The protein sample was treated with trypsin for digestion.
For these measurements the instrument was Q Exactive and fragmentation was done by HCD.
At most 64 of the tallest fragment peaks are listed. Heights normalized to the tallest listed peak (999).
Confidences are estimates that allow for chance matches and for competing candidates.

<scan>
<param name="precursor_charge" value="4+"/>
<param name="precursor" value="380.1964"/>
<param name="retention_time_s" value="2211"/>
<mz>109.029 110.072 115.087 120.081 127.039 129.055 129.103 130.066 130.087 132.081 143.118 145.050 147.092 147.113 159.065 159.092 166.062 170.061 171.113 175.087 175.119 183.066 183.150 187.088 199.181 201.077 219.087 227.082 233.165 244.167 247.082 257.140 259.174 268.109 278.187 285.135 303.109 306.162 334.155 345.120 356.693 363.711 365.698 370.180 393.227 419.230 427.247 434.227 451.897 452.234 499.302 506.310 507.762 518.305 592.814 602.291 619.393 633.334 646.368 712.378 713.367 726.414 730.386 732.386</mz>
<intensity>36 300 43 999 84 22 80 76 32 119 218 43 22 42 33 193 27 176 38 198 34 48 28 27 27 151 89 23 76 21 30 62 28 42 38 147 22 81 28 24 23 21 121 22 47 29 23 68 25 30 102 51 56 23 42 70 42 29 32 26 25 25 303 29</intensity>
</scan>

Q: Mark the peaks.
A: 147.11 [y1], 518.31 [y4], 633.33 [y5], 730.39 [y6], 365.70 [y6++], 434.23 [y7++], 507.76 [y8++], 592.81 [y10++], 334.16 [b2], 129.10 [y1-H2O], 130.09 [y1-NH3], 712.38 [y6-H2O], 356.69 [y6-H2O++], 306.16 [a2], 143.12 [int. GL-CO], 171.11 [int. GL], 257.14 [int. FH-CO], 285.14 [int. FH], 110.07 [imm. H], 120.08 [imm. F], 159.09 [imm. W]

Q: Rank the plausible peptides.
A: FWGLFHPDRQSK (very strong)

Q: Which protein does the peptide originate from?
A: Glucan endo-1,3-beta-glucosidase, acidic isoform (BG2, P33157, Arabidopsis thaliana), residues 322 to 333; number of other genes with the same peptide: 2.